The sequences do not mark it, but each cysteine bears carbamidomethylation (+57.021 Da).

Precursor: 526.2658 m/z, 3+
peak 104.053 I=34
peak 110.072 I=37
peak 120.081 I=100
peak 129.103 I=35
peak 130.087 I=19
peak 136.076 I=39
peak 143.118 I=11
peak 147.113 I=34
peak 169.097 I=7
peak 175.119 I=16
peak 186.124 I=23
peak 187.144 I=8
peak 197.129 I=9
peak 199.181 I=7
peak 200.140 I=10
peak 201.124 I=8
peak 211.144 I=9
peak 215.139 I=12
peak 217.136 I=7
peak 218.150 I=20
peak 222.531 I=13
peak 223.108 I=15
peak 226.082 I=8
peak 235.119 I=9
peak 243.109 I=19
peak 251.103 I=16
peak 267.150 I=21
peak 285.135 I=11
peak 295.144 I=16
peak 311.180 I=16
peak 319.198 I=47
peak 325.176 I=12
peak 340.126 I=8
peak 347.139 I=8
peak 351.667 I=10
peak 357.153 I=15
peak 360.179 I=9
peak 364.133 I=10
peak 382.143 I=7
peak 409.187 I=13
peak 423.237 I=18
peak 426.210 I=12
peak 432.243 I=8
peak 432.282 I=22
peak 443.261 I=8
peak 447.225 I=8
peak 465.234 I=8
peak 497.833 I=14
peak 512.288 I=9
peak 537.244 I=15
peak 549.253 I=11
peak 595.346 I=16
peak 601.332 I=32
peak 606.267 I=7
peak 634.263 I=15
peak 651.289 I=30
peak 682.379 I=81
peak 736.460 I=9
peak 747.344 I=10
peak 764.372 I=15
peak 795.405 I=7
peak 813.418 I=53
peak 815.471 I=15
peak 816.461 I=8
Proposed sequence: FFNQNIMSYITAK
Certainty: very high
Also possible: none close
PTMs: none
Monoisotopic mass: 1575.7755 Da
Matched intensity: 67%
Cleavages seen: 11 of 12
Protein's organism: Homo sapiens
Precursor neutral mass: 1575.776 Da
Fragment assignments: 120.08: imm F; 682.38: y6; 813.42: y7; 319.20: y3; 136.08: imm Y; 129.10: y1-H2O; 147.11: y1; 104.05: imm M; 651.29: b5; 432.28: y4; 267.15: a2; 218.15: y2; 243.11: int. NQ; 130.09: y1-NH3; 595.35: y5; 295.14: b2; 251.10: int. SY; 764.37: b6; 357.15: int. NQN; 634.26: b5-NH3; 537.24: b4; 223.11: int. SY-CO; 409.19: b3; 215.14: int. IT; 747.34: b6-NH3; 200.14: y2-H2O; 364.13: int. MSY-H2O; 197.13: int. IT-H2O; 465.23: int. SYIT; 201.12: y2-NH3; 187.14: int. IT-CO; 795.41: y7-H2O; 382.14: int. MSY

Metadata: The sample originates from Homo sapiens. Conditions of this sample: material: bladder tissue; method: LC-MS/MS, Q Exactive HF. Proteins were subjected to digestion with trypsin. Ion dissociation was performed by HCD.